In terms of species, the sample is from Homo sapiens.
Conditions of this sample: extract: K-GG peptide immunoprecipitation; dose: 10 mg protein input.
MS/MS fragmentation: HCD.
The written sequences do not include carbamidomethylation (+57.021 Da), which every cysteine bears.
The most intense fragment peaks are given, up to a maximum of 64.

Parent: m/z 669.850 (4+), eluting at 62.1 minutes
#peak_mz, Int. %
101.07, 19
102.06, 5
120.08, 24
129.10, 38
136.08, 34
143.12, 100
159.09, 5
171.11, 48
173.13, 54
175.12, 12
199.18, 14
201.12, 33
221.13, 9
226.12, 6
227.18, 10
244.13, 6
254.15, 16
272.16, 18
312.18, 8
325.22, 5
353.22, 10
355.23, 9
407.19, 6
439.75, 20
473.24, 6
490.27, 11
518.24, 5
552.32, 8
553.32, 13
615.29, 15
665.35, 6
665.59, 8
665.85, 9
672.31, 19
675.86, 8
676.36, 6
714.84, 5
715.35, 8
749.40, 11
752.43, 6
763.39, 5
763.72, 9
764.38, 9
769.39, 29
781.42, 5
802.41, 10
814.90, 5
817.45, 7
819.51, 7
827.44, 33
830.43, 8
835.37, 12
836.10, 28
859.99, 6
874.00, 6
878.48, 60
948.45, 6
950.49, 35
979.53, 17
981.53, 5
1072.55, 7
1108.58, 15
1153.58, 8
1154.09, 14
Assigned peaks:
a2 143.12
VT-CO internal 173.13
b2 171.11
y16++ 950.49
imm. Y 136.08
VT internal 201.12
y19+++ 769.39
y21+++ 836.10
imm. F 120.08
y7-NH3++ 439.75
b3 272.16
b3-H2O 254.15
y19++ 13C 1154.09
y12++ 749.40
y20+++ 802.41
b4-H2O 353.22
precursor-NH3++++ 13C 665.85
y19++ 1153.58
y11++ 675.86
precursor-NH3++++ 665.59
precursor-H2O++++ 665.35
imm. E 102.06
Ranked matches:
1. AVTVYDKPASFFKETPLDLQ(deam)HRL [80%]
2. AVTVYDKPASFFKETPLDLQHRL isolated at M+1 [10%]
Observed mass: 2675.371 Da